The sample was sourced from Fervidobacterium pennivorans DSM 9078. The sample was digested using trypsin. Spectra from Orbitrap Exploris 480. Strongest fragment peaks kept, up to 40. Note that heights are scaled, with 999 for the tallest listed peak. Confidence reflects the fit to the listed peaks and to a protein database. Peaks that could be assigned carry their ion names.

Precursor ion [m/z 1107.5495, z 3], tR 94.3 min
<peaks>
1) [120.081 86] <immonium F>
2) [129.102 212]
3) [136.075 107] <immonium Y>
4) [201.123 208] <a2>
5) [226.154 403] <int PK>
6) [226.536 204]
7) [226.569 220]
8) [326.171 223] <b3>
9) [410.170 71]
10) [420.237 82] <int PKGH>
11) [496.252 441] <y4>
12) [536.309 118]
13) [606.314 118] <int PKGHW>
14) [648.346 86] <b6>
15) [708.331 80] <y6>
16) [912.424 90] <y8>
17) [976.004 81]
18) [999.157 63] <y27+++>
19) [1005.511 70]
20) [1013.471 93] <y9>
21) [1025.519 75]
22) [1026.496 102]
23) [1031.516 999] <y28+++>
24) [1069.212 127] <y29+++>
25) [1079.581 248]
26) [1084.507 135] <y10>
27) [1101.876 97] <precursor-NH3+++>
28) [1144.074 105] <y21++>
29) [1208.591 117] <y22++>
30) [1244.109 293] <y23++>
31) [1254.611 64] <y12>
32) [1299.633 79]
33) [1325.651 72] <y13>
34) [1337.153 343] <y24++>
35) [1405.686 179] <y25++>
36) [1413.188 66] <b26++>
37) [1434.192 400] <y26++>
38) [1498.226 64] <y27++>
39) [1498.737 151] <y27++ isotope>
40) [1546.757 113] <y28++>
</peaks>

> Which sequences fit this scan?
DIPKGHWAESFVTRLEEAGIATGFPDGTYR
Confidence in the match: confident, 99%